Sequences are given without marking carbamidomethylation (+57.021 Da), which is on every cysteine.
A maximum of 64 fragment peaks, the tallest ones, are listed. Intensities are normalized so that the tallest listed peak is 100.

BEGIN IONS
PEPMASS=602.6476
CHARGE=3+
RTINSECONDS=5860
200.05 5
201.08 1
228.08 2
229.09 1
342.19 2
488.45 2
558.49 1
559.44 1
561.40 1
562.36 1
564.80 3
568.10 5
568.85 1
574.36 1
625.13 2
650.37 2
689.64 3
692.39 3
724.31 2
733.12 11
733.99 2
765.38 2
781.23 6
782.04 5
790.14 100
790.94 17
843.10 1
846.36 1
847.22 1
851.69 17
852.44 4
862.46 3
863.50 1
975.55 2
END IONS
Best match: NINSEIEKIDQLFDK (confident)
Mods: none
Calculated monoisotopic mass: 1804.9207 Da
Mass error: +0.2 ppm
Share of listed intensity explained: 60%
Bonds covered: 5 of 14
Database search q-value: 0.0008
Protein: Ribosome releasing factor (frr, Q600A5)
Position in protein: 164-178
Taxon: Mesomycoplasma hyopneumoniae
Observed mass: 1804.921 Da
Order not fixed by the main ion series: I6-K15
Peak annotations:
200.05	a2
228.08	b2
342.19	b3
564.80	y14^3+
625.13	y10^2+
689.64	y11^2+
733.12	y12^2+
790.14	y13^2+

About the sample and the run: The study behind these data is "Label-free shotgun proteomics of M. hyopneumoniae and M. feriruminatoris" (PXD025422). Species listed for the study: Mesomycoplasma hyopneumoniae 232 and Mycoplasma feriruminatoris. Recorded for this sample: strain: 232; material: cells; medium: Hayflick medium without glucose with 0.5% sodium pyruvate; time: 48 h growth. The protease here was trypsin. Instrument = LTQ Orbitrap Velos; fragmentation = CID. Fragment tolerance: 0.5 m/z.